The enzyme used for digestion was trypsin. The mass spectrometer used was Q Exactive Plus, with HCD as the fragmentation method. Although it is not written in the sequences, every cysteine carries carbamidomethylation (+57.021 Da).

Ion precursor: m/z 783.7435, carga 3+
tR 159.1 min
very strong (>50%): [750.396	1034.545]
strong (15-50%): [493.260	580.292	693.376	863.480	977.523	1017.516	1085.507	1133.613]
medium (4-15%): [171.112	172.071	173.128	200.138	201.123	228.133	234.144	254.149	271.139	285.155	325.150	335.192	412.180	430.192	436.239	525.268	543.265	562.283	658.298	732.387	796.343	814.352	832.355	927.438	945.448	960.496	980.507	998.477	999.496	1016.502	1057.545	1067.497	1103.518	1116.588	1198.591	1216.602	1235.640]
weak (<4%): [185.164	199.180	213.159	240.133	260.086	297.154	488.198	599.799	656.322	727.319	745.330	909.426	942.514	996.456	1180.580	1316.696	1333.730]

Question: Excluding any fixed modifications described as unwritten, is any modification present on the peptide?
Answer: No, there is none to report.

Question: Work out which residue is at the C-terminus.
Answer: K, that is, lysine.

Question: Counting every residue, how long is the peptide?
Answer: Residue count: 25.

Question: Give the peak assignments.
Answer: 234.144 is y2 +SK, 335.192 is y3 +T, 436.239 is y4 +T, 493.260 is y5 +G, 580.292 is y6 +S, 693.376 is y7 +I, 750.396 is y8 +G, 863.480 is y9 +L, 977.523 is y10 +N, 1034.545 is y11 +G, 1133.613 is y12 +V, 1333.730 is y14 +SL, 171.112 is b2 +GL, 228.133 is b3 +G, 430.192 is b5 +SD, 658.298 is b7 +LD, 745.330 is b8 +S, 945.448 is b10 +SL, 1103.518 is b12 +AS, 1216.602 is b13 +L, 562.283 is y6-H2O, 732.387 is y8-H2O, 960.496 is y10-NH3, 1017.516 is y11-NH3, 1116.588 is y12-NH3, 1316.696 is y14-NH3, 297.154 is b4-H2O, 412.180 is b5-H2O, 525.268 is b6-H2O, 727.319 is b8-H2O, 814.352 is b9-H2O, 927.438 is b10-H2O, 998.477 is b11-H2O, 1085.507 is b12-H2O, 1198.591 is b13-H2O, 200.138 is a3, 172.071 is internal GN, 173.128 is internal SL-CO, 185.164 is internal LV-CO, 201.123 is internal SL, 213.159 is internal LV, 260.086 is internal GSD, 271.139 is internal VGN, 285.155 is internal GNL

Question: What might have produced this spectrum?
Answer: GLGSDLDSSLASLVGNLGISGTTSK
Confidence: 99%

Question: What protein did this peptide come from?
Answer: Clathrin coat assembly protein AP180 (Snap91, Q61548), residues 750 to 774.

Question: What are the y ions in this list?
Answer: y2, y3, y4, y5, y6, y7, y8, y9, y10, y11, y12 and y14.